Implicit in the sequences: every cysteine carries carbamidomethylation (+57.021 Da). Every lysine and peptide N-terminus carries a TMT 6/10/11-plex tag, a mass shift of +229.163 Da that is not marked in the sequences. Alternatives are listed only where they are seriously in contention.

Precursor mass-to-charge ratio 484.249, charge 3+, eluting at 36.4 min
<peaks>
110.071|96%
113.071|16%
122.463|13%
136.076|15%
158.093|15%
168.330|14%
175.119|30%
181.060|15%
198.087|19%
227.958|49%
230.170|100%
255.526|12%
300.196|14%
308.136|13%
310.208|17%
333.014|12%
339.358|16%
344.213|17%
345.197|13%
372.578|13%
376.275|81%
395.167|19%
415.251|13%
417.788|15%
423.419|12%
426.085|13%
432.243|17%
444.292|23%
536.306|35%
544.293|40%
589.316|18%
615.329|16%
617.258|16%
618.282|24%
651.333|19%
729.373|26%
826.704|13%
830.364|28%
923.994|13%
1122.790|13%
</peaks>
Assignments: 376.275 is y1, 536.306 is y2, 651.333 is y3, 344.213 is b1, 415.251 is b2, 544.293 is b3, 615.329 is b4, 729.373 is b5, 230.170 is cleaved tag
Best match: NAEANADCK
Estimated probability: 0.99
Mods: only the fixed ones
Chemical formula: C53[13C]8H101N15[15N]2O21S
Intensity explained: 36%
Backbone bonds with an ion: 8 of 8
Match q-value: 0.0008
Source protein: Large ribosomal subunit protein uL22 (RpL17, Q9W3W8)
Position in protein: 97-105
Protein's organism: Drosophila melanogaster
Residues the ladder does not order: none

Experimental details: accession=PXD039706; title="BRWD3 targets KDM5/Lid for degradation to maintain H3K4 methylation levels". The sample originates from Drosophila melanogaster. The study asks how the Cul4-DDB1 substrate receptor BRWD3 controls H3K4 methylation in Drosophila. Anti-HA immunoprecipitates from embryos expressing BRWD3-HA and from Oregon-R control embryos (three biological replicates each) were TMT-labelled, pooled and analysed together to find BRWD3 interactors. Recorded for this sample: material: embryos; time: 18-24 h after egg laying; extract: anti-HA immunoprecipitation; mixed conditions: BRWD3-HA IP and Oregon-R control IP, 3 replicates each. enzyme=trypsin. Instrument used: Orbitrap Fusion. Fragmentation used: HCD.